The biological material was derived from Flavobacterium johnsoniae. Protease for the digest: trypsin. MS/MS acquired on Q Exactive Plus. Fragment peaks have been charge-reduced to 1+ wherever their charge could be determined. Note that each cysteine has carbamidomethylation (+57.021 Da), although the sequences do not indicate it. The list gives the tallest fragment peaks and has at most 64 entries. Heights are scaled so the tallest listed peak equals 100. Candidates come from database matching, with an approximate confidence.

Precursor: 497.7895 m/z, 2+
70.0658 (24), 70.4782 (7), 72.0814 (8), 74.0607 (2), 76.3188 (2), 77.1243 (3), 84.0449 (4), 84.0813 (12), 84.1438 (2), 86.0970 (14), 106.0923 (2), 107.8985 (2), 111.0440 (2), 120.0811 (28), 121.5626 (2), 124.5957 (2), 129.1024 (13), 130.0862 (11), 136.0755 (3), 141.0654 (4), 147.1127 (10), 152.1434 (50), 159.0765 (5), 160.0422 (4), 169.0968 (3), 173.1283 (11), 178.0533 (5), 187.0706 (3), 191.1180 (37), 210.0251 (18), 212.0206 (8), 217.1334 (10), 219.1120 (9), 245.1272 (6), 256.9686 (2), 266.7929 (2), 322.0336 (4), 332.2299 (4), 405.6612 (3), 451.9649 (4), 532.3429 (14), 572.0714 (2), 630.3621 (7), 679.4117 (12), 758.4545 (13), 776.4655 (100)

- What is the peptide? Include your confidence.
  AFPFTVGKK
Conf.: 99%
Lower-ranked matches: n/a

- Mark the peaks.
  [(147.1127, "y1"), (332.2299, "y3"), (532.3429, "y5"), (679.4117, "y6"), (776.4655, "y7"), (219.1120, "b2"), (129.1024, "y1-H2O"), (130.0862, "y1-NH3"), (758.4545, "y7-H2O"), (191.1180, "a2"), (217.1334, "FP-CO internal"), (245.1272, "FP internal"), (630.3621, "PFTVGK internal"), (70.0658, "imm P"), (72.0814, "imm V"), (74.0607, "imm T"), (84.0813, "imm K-NH3"), (120.0811, "imm F")]

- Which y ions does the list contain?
  y1, y3, y5, y6 and y7.